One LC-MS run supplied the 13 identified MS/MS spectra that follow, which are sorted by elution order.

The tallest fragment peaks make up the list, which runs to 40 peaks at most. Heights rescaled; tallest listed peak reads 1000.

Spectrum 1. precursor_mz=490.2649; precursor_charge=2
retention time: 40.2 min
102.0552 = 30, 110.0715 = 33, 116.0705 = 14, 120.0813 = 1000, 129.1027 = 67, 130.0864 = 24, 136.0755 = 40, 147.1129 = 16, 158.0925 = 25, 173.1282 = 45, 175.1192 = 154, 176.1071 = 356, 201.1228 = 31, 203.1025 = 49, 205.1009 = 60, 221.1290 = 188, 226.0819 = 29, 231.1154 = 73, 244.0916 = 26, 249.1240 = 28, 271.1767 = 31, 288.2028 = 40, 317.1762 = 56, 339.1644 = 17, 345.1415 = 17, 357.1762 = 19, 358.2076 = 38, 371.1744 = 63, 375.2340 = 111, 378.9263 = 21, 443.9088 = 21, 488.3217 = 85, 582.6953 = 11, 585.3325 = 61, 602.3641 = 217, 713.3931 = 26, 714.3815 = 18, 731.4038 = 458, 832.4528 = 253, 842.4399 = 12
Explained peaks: 120.0813 imm(F), 731.4038 y6+, 832.4528 y7+, 602.3641 y5+, 221.1290 a2+, 175.1192 y1+, 375.2340 y3+, 488.3217 y4+, 231.1154 b2-H2O+, 585.3325 y5-NH3+, 173.1282 int LS-CO, 288.2028 y2+, 358.2076 y3-NH3+, 271.1767 y2-NH3+, 201.1228 int LS, 102.0552 imm(E), 226.0819 int EN-H2O, 249.1240 b2+, 713.3931 y6-H2O+, 244.0916 int EN, 158.0925 y1-NH3+, 357.1762 int ENL, 714.3815 y6-NH3+, 345.1415 int TEN, 339.1644 int ENL-H2O
First choice: FTENLSIR
Probability: 99%

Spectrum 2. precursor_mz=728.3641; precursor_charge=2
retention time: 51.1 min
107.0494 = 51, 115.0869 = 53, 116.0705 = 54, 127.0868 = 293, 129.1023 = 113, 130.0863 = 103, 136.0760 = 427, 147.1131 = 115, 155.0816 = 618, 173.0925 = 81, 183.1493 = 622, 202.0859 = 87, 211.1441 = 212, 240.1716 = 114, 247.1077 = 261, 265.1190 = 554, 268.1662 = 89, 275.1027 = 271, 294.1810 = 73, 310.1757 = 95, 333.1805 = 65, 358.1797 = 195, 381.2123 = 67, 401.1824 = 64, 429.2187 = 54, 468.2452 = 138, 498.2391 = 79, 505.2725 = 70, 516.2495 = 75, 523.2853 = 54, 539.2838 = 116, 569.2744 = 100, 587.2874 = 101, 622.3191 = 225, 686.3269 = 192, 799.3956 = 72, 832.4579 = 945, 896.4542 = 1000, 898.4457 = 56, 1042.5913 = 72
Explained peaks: 896.4542 y8+, 832.4579 y8-CH4SO+, 183.1493 int PL-CO, 155.0816 int GP, 265.1190 a2+, 136.0760 imm(Y), 127.0868 int GP-CO, 275.1027 b2-H2O+, 622.3191 y6-CH4SO+, 211.1441 int PL, 358.1797 int PIM[Oxidation], 686.3269 y6+, 468.2452 y4+, 539.2838 y5+, 147.1131 y1+, 129.1023 y1-H2O+, 130.0863 y1-NH3+, 587.2874 int PIM[Oxidation]ASA, 310.1757 y2+, 268.1662 int GPL, 516.2495 int PIM[Oxidation]AS, 1042.5913 y10-CH4SO+, 799.3956 y7+, 505.2725 y9++, 381.2123 y3+, 429.2187 int PIM[Oxidation]A
First choice: EYGPLPIM[Oxidation]ASAYK
Probability: 99%

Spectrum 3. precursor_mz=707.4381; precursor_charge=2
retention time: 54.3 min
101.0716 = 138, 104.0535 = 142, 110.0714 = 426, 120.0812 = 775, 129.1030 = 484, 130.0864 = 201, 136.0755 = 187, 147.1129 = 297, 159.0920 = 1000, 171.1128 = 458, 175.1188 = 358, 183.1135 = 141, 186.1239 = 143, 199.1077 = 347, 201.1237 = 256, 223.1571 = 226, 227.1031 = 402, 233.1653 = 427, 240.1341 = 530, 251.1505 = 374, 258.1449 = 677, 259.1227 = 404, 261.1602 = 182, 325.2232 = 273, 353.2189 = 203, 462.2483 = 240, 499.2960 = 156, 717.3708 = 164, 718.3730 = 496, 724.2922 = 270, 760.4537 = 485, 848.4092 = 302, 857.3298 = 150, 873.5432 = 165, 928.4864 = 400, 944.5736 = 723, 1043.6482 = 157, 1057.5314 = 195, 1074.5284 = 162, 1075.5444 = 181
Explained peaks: 944.5736 y9+, 258.1449 b3+, 240.1341 b3-H2O+, 760.4537 y7+, 129.1030 y1-H2O+, 171.1128 b2+, 147.1129 y1+, 462.2483 y4+, 353.2189 b4-H2O+, 130.0864 y1-NH3+, 873.5432 y8+, 1043.6482 y10+
First choice: LGSLVAIGKLDLSK
Probability: 99%

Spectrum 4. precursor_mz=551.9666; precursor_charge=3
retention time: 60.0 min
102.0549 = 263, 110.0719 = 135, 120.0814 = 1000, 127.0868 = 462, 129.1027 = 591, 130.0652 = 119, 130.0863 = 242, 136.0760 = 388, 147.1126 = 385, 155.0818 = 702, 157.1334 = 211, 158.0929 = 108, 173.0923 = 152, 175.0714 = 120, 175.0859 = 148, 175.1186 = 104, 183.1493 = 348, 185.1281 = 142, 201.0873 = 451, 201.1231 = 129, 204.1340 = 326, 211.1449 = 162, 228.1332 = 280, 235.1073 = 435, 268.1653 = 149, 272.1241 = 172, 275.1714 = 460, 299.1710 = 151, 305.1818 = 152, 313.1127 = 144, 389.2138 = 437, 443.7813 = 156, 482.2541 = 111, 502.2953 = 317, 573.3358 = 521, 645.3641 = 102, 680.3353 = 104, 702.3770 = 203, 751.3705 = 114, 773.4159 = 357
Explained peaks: 155.0818 b2+, 129.1027 y1-H2O+, 573.3358 y6+, 127.0868 a2+, 275.1714 y3+, 201.0873 int AE, 389.2138 y4+, 147.1126 y1+, 773.4159 y8+, 183.1493 int PI-CO, 204.1340 y2+, 502.2953 y5+, 228.1332 int LN, 102.0549 imm(E), 130.0863 y1-NH3+, 157.1334 int AL-CO, 702.3770 y7+, 272.1241 int AEA, 211.1449 int PI, 173.0923 int TA, 299.1710 int ALN, 268.1653 b3+, 185.1281 int AL
First choice: GPIVDNTALAEALNAGK
Probability: 99%

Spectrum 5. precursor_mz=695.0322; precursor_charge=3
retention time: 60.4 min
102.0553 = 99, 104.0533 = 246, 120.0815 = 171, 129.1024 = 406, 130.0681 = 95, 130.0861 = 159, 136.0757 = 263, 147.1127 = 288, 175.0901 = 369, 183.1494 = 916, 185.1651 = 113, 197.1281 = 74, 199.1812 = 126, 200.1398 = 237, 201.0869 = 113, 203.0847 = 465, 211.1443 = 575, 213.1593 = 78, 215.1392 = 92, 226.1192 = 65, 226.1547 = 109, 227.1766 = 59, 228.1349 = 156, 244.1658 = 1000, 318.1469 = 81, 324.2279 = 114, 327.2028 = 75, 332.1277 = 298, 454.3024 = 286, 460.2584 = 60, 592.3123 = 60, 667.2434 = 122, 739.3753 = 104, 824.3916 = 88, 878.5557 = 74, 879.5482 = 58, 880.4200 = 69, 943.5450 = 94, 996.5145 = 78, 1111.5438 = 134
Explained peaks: 183.1494 a2+, 211.1443 b2+, 129.1024 y1-H2O+, 147.1127 y1+, 136.0757 imm(Y), 104.0533 imm(M), 120.0815 imm(F), 130.0861 y1-NH3+, 1111.5438 y10+, 324.2279 b3+, 739.3753 y7+, 102.0553 imm(E), 996.5145 y9+, 592.3123 y6+
First choice: IPIIADSYVDKEFGTGMVK
Probability: 90%

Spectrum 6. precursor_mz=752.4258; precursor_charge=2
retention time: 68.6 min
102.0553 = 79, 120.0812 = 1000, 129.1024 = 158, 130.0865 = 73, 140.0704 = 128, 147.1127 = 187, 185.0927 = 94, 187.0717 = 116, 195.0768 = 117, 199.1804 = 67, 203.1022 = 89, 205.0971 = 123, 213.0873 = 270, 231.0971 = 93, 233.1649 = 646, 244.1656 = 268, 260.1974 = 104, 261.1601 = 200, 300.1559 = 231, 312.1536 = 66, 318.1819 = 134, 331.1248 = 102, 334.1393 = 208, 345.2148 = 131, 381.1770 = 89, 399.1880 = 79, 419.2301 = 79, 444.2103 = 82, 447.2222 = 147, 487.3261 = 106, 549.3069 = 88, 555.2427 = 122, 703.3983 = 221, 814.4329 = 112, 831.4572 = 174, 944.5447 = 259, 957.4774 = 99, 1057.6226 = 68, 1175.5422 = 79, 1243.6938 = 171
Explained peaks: 120.0812 imm(F), 233.1649 a2+, 944.5447 y8+, 300.1559 int GEL, 703.3983 y6+, 334.1393 int FGE, 261.1601 b2+, 147.1127 y1+, 831.4572 y7+, 1243.6938 y11+, 129.1024 y1-H2O+, 447.2222 b4+, 318.1819 b3+, 205.0971 int FG, 187.0717 int GE, 814.4329 y7-NH3+, 487.3261 y4+, 260.1974 y2+, 331.1248 int SEN, 444.2103 int SENI, 102.0553 imm(E), 419.2301 a4+, 130.0865 y1-NH3+, 1057.6226 y9+
First choice: LFGELLQSENILK
Probability: 99%

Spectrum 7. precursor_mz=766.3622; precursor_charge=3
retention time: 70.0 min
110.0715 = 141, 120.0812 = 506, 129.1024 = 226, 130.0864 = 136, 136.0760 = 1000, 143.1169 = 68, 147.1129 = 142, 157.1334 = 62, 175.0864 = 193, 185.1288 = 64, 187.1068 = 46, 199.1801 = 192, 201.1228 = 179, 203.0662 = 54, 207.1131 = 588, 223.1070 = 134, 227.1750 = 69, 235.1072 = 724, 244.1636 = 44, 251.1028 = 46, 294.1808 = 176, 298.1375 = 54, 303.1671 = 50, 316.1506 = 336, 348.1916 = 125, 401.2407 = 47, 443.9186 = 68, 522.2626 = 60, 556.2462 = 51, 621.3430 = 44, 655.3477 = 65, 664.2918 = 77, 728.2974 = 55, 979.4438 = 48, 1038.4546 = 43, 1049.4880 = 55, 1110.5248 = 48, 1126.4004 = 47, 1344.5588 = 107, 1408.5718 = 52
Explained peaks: 136.0760 imm(Y), 235.1072 b2+, 207.1131 a2+, 120.0812 imm(F), 316.1506 int LSD, 129.1024 y1-H2O+, 199.1801 int IL-CO, 201.1228 int LS, 294.1808 y2+, 147.1129 y1+, 110.0715 imm(H), 130.0864 y1-NH3+, 348.1916 b3+, 664.2918 y6-CH4SO+, 227.1750 int IL, 185.1288 int AI, 157.1334 int AI-CO, 728.2974 y6+, 203.0662 int SD, 298.1375 int LSD-H2O, 1408.5718 y12+, 556.2462 y4+
First choice: YAILSDILGEEDHLGDM[Oxidation]DFK
Probability: 90%

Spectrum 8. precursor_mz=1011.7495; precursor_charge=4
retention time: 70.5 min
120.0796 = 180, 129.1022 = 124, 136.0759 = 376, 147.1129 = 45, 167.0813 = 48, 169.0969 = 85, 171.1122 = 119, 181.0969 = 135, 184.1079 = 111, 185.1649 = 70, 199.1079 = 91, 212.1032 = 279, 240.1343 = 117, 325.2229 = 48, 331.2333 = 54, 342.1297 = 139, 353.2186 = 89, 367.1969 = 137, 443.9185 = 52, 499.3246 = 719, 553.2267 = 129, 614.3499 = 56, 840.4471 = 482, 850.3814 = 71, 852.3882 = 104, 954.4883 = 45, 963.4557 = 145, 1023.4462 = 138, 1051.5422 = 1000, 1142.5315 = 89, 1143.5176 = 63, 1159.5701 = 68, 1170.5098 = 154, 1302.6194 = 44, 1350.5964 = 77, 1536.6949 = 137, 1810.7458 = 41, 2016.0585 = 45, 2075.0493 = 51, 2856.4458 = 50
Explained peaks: 1051.5422 y10+, 499.3246 y5+, 840.4471 y8+, 136.0759 imm(Y), 212.1032 int PN, 120.0796 imm(F), 963.4557 b9+, 342.1297 int EPD, 367.1969 b4-H2O+, 181.0969 int PT-H2O, 553.2267 int PNPED, 129.1022 y1-H2O+, 171.1122 int LG, 240.1343 int PAA, 184.1079 int PN-CO, 199.1079 int PT, 353.2186 int PAAL, 169.0969 int PA, 850.3814 b8+, 185.1649 a2+, 614.3499 y6+, 331.2333 y3+, 954.4883 y9+, 147.1129 y1+
First choice: VLGDM[Oxidation]GFNILTVPEQREPDGNFPTVSYPNPEDPAALK
Probability: 90%

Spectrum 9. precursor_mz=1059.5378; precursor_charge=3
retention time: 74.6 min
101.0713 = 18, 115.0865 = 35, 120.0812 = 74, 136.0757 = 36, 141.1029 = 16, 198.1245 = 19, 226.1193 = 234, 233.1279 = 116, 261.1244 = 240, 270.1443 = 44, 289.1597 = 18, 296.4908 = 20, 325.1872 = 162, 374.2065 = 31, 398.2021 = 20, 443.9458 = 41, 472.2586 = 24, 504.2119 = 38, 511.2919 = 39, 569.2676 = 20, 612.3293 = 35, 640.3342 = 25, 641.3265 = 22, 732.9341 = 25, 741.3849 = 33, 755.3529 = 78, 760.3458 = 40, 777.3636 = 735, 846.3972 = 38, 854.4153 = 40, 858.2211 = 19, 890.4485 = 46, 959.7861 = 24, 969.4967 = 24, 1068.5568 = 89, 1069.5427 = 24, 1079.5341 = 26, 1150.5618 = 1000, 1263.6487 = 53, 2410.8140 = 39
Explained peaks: 1150.5618 y10+, 777.3636 y7+, 261.1244 int PY, 226.1193 int PQ, 325.1872 int VPQ, 233.1279 int PY-CO, 1068.5568 b10+, 120.0812 imm(F), 1263.6487 y11+, 890.4485 y8+, 270.1443 int TPA, 136.0757 imm(Y), 612.3293 b6+, 374.2065 int IPY, 640.3342 int PATQLE, 472.2586 int PQVF, 969.4967 b9+, 398.2021 int PATQ, 198.1245 int PQ-CO, 289.1597 y3+, 101.0713 imm(Q)
First choice: ITPATQLEDVPQVFGTTDIPYIPNNYGGR
Probability: 90%

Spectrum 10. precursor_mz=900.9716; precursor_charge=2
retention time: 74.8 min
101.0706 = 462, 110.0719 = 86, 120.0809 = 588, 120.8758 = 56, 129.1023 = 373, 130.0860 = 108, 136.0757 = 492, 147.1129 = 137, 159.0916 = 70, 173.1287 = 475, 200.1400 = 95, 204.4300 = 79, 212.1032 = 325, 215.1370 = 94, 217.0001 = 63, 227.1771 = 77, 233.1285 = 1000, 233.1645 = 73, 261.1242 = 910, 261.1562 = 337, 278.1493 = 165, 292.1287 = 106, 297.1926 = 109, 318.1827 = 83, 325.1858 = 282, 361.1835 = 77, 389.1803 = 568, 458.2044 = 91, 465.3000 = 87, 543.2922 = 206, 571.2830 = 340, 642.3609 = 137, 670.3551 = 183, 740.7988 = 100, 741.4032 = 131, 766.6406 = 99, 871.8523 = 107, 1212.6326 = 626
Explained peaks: 1212.6326 y10+, 120.0809 imm(F), 389.1803 int PYQ, 136.0757 imm(Y), 173.1287 a2+, 101.0706 imm(Q), 129.1023 y1-H2O+, 571.2830 y4+, 261.1562 y2+, 325.1858 int PNI, 543.2922 int PNIFA, 670.3551 y5+, 147.1129 y1+, 642.3609 int PNIFAV, 741.4032 y6+, 130.0860 y1-NH3+, 318.1827 int FAV
First choice: SIPYQPNIFAVFYNK
Probability: 90%

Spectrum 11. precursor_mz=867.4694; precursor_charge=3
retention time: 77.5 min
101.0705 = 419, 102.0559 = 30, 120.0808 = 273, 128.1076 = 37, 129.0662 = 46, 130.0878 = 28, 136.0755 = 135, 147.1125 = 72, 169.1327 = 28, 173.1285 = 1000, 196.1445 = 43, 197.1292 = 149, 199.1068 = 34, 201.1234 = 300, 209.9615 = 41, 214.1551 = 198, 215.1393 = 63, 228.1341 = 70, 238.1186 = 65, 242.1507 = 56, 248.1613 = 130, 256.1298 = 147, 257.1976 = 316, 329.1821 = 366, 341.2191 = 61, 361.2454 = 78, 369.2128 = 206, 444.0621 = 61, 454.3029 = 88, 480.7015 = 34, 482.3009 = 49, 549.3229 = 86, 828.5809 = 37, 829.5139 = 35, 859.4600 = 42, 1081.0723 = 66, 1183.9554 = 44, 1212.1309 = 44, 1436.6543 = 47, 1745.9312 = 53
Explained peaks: 173.1285 a2+, 101.0705 imm(Q), 329.1821 b3+, 201.1234 b2+, 120.0808 imm(F), 369.2128 int LPTG, 214.1551 int QL-CO, 197.1292 int TL-H2O, 256.1298 int PTG, 136.0755 imm(Y), 248.1613 y2+, 549.3229 y5+, 361.2454 y3+, 147.1125 y1+, 228.1341 int VQ, 238.1186 int PTG-H2O, 215.1393 int TL, 341.2191 int VQL, 242.1507 int QL, 482.3009 int PTGLL, 1436.6543 y12+, 859.4600 y7+, 199.1068 int PT, 102.0559 imm(E), 130.0878 y1-NH3+
First choice: TVQLPTGLLKIEDDAFFYSTLTK
Probability: 90%

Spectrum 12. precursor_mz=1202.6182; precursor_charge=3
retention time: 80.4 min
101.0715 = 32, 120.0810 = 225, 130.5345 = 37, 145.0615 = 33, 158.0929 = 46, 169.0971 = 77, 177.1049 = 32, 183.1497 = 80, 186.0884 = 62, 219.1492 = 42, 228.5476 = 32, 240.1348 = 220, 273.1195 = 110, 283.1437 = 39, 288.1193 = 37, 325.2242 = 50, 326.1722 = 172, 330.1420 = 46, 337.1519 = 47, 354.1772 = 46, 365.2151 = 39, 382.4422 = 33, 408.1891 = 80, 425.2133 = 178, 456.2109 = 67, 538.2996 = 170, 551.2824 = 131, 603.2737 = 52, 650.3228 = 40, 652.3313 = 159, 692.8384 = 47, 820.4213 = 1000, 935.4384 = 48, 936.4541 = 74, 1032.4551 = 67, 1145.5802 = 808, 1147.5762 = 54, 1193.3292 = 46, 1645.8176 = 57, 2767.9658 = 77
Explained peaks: 820.4213 y8+, 1145.5802 y11+, 120.0810 imm(F), 240.1348 int APA, 425.2133 b5+, 326.1722 int PID, 538.2996 b6+, 652.3313 y6+, 551.2824 y5+, 273.1195 int SQG, 408.1891 b5-NH3+, 169.0971 int AP, 456.2109 int PATGE, 186.0884 b2+, 603.2737 int PATGEF, 935.4384 y9+, 337.1519 b4-NH3+, 330.1420 int SANG, 158.0929 a2+, 354.1772 b4+, 365.2151 y3+, 283.1437 b3+, 288.1193 int TGE, 145.0615 int SG, 101.0715 imm(Q)
First choice: NAPAAIGPYSQGISANGFIFVSGQLPIDPATGEFAK
Probability: 90%

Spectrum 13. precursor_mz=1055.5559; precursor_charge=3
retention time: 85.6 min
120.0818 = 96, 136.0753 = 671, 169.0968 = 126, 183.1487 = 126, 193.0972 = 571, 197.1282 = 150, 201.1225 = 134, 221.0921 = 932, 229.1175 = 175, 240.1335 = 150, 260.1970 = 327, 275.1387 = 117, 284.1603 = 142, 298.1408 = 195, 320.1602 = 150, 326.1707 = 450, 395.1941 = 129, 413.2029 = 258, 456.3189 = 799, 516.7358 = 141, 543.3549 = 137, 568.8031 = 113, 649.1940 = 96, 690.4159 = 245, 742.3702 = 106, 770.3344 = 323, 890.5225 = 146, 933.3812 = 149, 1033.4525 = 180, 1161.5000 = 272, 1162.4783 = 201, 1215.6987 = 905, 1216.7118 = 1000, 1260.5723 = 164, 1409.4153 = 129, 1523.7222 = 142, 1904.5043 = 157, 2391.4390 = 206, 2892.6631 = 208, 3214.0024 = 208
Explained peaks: 1216.7118 y11+ M+1, 221.0921 b2+, 1215.6987 y11+, 456.3189 y4+, 136.0753 imm(Y), 193.0972 a2+, 326.1707 int PLD, 260.1970 y2+, 413.2029 int PLDS, 690.4159 y6+, 298.1408 int PAE, 229.1175 int VE, 320.1602 b3+, 197.1282 int VP, 284.1603 int SPV, 543.3549 y5+, 201.1225 int SI, 169.0968 int PA, 120.0818 imm(F)
First choice: GYVPAETNEQYVEVVGTIPLDSIFSPVLK
Probability: 90%

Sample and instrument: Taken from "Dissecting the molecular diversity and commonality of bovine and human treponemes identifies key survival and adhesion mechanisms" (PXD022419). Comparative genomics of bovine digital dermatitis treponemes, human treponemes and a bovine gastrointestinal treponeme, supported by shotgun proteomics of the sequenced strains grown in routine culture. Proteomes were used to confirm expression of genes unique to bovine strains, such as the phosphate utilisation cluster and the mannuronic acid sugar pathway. Sample details: material: cell pellet. Proteolysis was carried out with trypsin. Acquisition was done on Q Exactive.